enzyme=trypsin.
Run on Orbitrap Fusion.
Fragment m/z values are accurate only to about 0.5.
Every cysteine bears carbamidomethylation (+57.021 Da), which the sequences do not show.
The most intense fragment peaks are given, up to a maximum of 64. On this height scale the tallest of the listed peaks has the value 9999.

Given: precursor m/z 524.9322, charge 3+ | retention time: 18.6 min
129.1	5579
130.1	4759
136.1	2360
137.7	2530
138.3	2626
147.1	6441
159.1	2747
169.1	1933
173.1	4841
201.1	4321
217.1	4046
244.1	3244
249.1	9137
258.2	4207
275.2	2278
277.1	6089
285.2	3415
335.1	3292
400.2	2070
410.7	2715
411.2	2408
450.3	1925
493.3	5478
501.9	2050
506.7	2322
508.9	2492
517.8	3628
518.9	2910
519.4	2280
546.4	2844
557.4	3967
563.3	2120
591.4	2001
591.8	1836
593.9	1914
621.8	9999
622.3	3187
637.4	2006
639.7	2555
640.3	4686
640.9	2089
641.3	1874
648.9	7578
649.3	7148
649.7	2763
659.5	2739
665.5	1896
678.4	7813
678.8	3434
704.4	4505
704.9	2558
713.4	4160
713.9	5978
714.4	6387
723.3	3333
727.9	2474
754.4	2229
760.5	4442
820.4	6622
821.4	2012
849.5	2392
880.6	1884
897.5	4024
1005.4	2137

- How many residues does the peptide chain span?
  Length: 13 residues.

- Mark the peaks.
  147.1 -> y1 +K, 275.2 -> y2 +Q, 138.3 -> y2++, 546.4 -> y5 +TGI, 659.5 -> y6 +L, 760.5 -> y7 +T, 897.5 -> y8 +H, 517.8 -> y9++ +H, 591.4 -> y10++ +F, 648.9 -> y11++ +D, 713.4 -> y12++ +E, 277.1 -> b2 +FE, 129.1 -> y1-H2O, 508.9 -> y9-H2O++, 249.1 -> a2

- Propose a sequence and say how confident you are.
  FEDFHHTLTGIQK (prob. 99%)

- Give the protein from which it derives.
  Pyruvate flavodoxin/ferredoxin oxidoreductase domain protein (Nmar_0413, A9A5B0), residues 225 to 237.